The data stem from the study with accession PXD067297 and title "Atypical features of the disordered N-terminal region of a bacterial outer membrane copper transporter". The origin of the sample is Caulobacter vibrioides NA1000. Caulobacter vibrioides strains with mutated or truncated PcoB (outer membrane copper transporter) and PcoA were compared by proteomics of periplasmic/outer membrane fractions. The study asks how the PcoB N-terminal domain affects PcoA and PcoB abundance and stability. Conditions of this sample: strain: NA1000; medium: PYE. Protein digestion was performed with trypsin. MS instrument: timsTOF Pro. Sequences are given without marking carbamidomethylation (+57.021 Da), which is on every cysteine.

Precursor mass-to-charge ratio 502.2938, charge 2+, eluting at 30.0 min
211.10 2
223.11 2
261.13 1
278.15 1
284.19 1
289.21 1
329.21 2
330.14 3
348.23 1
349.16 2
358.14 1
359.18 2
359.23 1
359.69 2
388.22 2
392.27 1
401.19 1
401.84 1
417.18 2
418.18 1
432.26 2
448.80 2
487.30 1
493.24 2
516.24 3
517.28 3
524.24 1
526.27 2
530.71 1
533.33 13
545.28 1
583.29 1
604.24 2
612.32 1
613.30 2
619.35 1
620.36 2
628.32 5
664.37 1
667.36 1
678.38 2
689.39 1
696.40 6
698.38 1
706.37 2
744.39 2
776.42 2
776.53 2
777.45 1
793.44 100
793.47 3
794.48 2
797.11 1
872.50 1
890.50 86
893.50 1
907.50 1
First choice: IPPYSVSLK, probability 99%
Modified residues: none
Formula: C48H78N10O13
Calculated mass: 1002.5750 Da
Mass error: -1.9 ppm
Backbone bonds with an ion: 5 of 8
Observed mass: 1002.573 Da
Order taken from the database: S5-S7, L8-K9
Fragment assignments: 793.44 [y7], 890.50 [y8], 533.33 [y5], 696.40 [y6], 388.22 [y7-H2O++], 329.21 [y3-H2O], 744.39 [b7], 678.38 [y6-H2O], 776.42 [y7-NH3], 872.50 [y8-H2O]